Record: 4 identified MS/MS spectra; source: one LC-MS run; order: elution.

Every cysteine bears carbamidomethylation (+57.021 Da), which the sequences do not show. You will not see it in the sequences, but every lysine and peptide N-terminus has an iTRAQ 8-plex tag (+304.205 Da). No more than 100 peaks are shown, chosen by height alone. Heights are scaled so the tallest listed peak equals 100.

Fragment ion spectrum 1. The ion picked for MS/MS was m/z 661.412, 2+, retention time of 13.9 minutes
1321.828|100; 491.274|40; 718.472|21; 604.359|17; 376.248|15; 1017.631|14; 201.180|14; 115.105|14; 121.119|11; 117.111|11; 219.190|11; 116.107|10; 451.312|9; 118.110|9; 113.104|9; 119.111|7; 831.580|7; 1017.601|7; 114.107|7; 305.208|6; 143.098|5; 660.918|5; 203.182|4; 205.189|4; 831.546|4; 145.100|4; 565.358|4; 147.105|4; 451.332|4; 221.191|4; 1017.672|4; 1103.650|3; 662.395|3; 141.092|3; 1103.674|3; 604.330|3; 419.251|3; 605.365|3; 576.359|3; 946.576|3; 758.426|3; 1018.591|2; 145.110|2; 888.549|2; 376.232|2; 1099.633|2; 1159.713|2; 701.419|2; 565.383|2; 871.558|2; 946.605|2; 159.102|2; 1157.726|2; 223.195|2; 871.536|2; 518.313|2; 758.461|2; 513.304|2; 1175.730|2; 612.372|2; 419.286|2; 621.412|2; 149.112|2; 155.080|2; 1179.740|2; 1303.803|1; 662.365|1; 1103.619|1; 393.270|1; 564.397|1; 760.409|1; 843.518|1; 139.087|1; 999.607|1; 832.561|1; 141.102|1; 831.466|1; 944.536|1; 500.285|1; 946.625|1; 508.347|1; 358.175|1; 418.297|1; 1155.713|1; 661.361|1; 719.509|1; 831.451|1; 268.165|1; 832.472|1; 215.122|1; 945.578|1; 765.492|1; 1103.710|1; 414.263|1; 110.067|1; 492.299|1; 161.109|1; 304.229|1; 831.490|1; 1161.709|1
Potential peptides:
1. ADLPGLK, confident, 98%
Formula: C46[13C]14H104N14[15N]2O16 | Calculated mass: 1320.8227 Da | Share of listed intensity explained: 62% | Neutral mass: 1320.809 Da
Assignments:
- 113.10: tag reporter
- 114.11: tag reporter
- 115.11: tag reporter
- 116.11: tag reporter
- 117.11: tag reporter
- 118.11: tag reporter
- 119.11: tag reporter
- 121.12: tag reporter
- 268.17: LPG internal
- 305.21: intact tag
- 376.25: b1
- 451.31: y1
- 491.27: b2
- 564.40: y2
- 576.36: a3
- 604.36: b3
- 605.37: b3 isotope
- 621.41: y3
- 701.42: b4
- 718.47: y4
- 758.43: b5
- 831.55: y5
- 843.52: a6
- 871.54: b6
- 946.58: y6
- 1321.83: p

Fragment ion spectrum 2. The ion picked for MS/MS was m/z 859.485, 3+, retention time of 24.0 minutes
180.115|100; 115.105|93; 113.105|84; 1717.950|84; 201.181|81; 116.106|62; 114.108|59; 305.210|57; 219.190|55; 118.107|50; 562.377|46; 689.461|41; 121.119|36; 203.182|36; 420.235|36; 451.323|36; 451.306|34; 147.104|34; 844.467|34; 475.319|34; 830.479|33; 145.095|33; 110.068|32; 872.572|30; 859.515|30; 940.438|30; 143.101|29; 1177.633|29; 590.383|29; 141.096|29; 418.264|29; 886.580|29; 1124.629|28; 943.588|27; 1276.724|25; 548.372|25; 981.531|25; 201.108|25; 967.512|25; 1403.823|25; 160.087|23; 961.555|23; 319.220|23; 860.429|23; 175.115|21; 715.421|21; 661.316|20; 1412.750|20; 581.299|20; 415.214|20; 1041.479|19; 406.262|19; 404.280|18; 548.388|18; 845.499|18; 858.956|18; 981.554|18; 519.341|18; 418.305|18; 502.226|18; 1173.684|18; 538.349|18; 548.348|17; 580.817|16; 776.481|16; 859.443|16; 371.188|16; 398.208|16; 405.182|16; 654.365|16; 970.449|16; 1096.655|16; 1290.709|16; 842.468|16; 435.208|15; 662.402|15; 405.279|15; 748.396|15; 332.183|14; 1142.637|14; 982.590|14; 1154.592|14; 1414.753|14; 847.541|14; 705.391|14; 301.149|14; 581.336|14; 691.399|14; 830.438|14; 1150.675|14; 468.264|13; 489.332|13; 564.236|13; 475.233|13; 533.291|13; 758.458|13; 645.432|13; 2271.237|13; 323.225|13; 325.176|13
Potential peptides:
1. VAPEEHPILLTEAPLNPK, probable, 90%
Formula: C104[13C]14H194N28[15N]2O33 | Calculated mass: 2575.4835 Da | Share of listed intensity explained: 24% | Neutral mass: 2575.433 Da
Assignments:
- 113.11: tag reporter
- 114.11: tag reporter
- 115.11: tag reporter
- 116.11: tag reporter
- 118.11: tag reporter
- 121.12: tag reporter
- 404.28: b1
- 451.32: y1
- 475.32: b2
- 548.37: y2
- 943.59: y6
- 967.51: b6
- 1173.68: y8
- 1177.63: b8
- 1403.82: b10

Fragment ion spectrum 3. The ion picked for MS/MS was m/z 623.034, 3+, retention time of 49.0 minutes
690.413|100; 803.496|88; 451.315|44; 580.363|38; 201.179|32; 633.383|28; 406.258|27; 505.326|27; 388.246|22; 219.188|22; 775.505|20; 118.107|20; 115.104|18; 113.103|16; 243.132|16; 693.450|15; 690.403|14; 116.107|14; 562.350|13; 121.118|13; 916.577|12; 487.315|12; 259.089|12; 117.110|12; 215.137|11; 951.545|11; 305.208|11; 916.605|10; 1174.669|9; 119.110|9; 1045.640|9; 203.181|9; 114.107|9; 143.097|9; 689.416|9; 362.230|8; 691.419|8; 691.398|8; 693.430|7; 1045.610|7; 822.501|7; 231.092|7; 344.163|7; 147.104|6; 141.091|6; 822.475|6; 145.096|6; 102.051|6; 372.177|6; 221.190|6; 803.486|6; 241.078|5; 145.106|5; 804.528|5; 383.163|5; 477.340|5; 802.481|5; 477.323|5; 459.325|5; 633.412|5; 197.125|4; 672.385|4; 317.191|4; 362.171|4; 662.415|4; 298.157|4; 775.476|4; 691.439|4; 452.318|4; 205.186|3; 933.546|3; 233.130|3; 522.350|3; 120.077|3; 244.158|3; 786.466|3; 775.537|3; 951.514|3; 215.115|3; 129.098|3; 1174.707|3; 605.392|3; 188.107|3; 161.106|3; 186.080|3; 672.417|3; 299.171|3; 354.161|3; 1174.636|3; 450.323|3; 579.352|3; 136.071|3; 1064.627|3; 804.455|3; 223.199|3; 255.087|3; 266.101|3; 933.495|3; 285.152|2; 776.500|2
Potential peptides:
1. TVQGLIEELEK, confident, 99%
Formula: C69[13C]14H143N19[15N]2O26 | Calculated mass: 1866.0924 Da | Share of listed intensity explained: 60% | Neutral mass: 1866.080 Da
Assignments:
- 113.10: tag reporter
- 114.11: tag reporter
- 115.10: tag reporter
- 116.11: tag reporter
- 117.11: tag reporter
- 118.11: tag reporter
- 119.11: tag reporter
- 121.12: tag reporter
- 299.17: QGL internal
- 372.18: IEE internal
- 406.26: b1
- 451.32: y1
- 452.32: y1 isotope
- 477.34: a2
- 487.32: b2-18
- 505.33: b2
- 562.35: y2-18
- 580.36: y2
- 605.39: a3
- 633.38: b3
- 662.42: a4
- 690.41: b4
- 691.42: b4 isotope
- 693.45: y3
- 775.51: a5
- 786.47: b5-17
- 803.50: b5
- 822.48: y4
- 916.58: b6
- 951.55: y5
- 1045.61: b7
- 1064.63: y6
- 1174.67: b8

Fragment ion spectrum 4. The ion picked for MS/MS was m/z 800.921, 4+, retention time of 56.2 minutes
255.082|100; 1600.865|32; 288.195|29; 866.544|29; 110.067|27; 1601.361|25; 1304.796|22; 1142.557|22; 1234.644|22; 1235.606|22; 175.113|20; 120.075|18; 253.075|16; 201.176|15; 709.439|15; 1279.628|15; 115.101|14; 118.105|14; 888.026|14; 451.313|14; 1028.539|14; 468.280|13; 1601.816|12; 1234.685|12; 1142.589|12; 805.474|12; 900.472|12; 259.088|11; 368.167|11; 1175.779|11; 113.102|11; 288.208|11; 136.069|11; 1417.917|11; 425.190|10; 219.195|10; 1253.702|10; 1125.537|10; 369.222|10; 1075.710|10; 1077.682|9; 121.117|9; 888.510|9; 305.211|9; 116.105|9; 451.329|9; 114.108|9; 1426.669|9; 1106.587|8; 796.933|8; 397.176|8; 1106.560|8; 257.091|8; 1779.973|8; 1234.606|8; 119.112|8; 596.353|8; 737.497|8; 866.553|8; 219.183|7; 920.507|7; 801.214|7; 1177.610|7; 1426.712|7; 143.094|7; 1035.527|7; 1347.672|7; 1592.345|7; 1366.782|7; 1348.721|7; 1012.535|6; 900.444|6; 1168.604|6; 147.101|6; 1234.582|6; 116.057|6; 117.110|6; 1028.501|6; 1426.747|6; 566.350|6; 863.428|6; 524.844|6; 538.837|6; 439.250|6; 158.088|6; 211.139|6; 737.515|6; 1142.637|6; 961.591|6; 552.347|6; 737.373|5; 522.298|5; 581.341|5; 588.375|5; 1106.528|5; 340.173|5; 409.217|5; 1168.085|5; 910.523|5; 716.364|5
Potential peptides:
1. KEPLVELIEDFHNQYQSLYAR, confident, 99%
Formula: C132[13C]14H226N36[15N]2O42 | Calculated mass: 3199.7127 Da | Share of listed intensity explained: 28% | Neutral mass: 3199.655 Da
Assignments:
- 113.10: tag reporter
- 114.11: tag reporter
- 116.11: tag reporter
- 117.11: tag reporter
- 118.11: tag reporter
- 119.11: tag reporter
- 121.12: tag reporter
- 305.21: intact tag
- 409.22: y3
- 522.30: y4
- 538.84: b4^2
- 588.38: b5^2
- 709.44: b7^2
- 737.52: b1
- 866.55: b2
- 888.03: b10^2
- 900.44: y7
- 1028.50: y8
- 1125.54: y9-17
- 1142.56: y9
- 1142.64: b14-17^2
- 1168.09: y19^2
- 1175.78: b5
- 1279.63: y10
- 1304.80: b6
- 1426.67: y11
- 1600.87: p^2
- 1601.36: p^2 isotope

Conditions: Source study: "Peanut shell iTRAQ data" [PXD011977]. The sample material stems from Arachis hypogaea. The sample: run type: fraction series; material: shell; extract: high-pH reversed-phase peptide fraction; itraq channels: mixed treatment conditions. Protein cleavage by trypsin. What were the spectra measured on? TripleTOF 5600.